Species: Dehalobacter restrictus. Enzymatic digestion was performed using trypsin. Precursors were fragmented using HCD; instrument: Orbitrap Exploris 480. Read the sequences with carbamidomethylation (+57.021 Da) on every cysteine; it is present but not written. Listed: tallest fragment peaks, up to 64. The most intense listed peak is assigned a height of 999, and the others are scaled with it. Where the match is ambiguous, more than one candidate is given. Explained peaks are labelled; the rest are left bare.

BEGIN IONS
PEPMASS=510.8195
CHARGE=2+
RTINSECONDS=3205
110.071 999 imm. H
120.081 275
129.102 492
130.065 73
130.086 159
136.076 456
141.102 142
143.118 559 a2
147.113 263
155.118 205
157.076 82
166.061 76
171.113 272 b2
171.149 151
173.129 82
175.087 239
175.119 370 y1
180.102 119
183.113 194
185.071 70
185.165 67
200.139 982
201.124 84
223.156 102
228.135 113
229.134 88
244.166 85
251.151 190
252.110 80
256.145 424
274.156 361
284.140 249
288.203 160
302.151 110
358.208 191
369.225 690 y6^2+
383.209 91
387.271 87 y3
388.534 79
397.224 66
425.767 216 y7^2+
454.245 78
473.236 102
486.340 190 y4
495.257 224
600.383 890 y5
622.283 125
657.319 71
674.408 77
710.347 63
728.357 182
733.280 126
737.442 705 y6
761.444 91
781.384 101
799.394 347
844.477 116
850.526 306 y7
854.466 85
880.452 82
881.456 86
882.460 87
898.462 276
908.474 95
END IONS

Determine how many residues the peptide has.
The peptide has 9 residues.

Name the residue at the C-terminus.
Arginine (R)

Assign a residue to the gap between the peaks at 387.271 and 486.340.
Gap: 99.069 | Match: valine (V) | Residue mass: 99.068

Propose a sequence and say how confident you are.
#1 GILHNVLVR (confident)

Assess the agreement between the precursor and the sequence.
Computed m/z 510.8193, giving +0.4 ppm error.

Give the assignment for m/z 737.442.
It is y6 at m/z 737.442: the last 6 residues (HNVLVR), charge 1+.

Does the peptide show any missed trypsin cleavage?
Zero missed sites.

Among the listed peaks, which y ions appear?
y1, y3, y4, y5, y6 and y7.